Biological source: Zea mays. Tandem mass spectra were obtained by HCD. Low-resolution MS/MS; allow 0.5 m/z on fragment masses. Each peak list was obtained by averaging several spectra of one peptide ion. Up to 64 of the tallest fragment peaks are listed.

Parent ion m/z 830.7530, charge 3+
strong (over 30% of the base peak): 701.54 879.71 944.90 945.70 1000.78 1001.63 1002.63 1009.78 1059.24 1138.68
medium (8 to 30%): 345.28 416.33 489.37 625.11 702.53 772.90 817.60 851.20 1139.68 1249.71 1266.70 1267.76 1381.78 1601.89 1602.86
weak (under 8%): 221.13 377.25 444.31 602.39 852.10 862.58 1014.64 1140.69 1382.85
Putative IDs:
1. LLFVEMGVGYDQHGQDITAAAVR [99%]
Modified residues: none; Monoisotopic mass: 2489.2373 Da; Bond coverage: 14 of 22; Residues whose order the peaks leave open: L1-F3, G14-D16, I17-A19, A21-R23
Assignments:
mz,ion
1001.63,y10
879.71,y17^2
944.90,y18^2
1009.78,y19^2
1138.68,y11
1000.78,y19-H2O^2
1059.24,y20^2
701.54,y7
851.20,y16^2
625.11,y12-H2O^2
1139.68,y11 13C
1266.70,y12
1381.78,y13
772.90,y14^2
702.53,y7 13C
345.28,y3
1601.89,y15
416.33,y4
1249.71,y12-NH3
1602.86,y15 13C
1267.76,y12 13C
1382.85,y13 13C
602.39,b5